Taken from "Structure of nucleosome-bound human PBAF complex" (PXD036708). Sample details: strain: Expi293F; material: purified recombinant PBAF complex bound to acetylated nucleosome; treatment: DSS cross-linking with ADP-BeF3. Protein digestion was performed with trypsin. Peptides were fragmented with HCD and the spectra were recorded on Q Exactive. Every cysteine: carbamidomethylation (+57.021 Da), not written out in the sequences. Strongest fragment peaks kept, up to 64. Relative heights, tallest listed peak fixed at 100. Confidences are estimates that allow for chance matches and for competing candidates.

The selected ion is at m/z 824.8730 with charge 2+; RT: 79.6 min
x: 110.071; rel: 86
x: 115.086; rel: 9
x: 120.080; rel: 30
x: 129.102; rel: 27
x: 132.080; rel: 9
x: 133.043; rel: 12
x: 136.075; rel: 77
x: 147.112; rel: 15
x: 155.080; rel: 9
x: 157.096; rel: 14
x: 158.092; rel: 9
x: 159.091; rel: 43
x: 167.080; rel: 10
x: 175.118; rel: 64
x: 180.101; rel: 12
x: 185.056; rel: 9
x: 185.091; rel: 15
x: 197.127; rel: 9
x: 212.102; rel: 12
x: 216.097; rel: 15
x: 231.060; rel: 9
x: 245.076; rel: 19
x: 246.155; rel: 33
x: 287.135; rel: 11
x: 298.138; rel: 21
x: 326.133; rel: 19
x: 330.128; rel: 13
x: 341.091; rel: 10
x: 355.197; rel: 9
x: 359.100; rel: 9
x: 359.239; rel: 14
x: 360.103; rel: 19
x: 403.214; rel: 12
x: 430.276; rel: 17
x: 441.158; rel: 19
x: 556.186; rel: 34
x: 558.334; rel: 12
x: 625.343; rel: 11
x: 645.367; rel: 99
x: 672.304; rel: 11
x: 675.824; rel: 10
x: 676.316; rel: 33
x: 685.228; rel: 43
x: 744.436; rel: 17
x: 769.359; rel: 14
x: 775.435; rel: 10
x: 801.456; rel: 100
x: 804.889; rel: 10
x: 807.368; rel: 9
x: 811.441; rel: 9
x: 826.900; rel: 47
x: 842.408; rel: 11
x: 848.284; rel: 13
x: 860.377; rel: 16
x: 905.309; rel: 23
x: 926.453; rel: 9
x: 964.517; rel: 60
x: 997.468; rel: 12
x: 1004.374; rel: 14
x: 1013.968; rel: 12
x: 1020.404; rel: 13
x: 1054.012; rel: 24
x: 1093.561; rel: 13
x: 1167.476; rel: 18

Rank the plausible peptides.
- [Gln->pyro-Glu]-QDVDDEYGVSQALAR, probability 99%

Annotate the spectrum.
175.118 [y1] | 246.155 [y2] | 359.239 [y3] | 430.276 [y4] | 558.334 [y5] | 645.367 [y6] | 744.436 [y7] | 801.456 [y8] | 964.517 [y9] | 1093.561 [y10] | 769.359 [y14^2] | 326.133 [b3] | 441.158 [b4] | 556.186 [b5] | 685.228 [b6] | 848.284 [b7] | 905.309 [b8] | 1004.374 [b9] | 158.092 [y1-NH3] | 298.138 [a3] | 129.102 [int. GV-CO] | 157.096 [int. GV] | 216.097 [int. SQ] | 231.060 [int. DD] | 245.076 [int. DE] | 287.135 [int. SQA] | 330.128 [int. DVD] | 360.103 [int. DDE] | 136.075 [imm Y]

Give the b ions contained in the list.
b3, b4, b5, b6, b7, b8 and b9.

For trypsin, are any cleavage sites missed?
The peptide contains none.

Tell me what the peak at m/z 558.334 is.
m/z 558.334 represents y5, namely the last 5 residues (QALAR), charge 1+.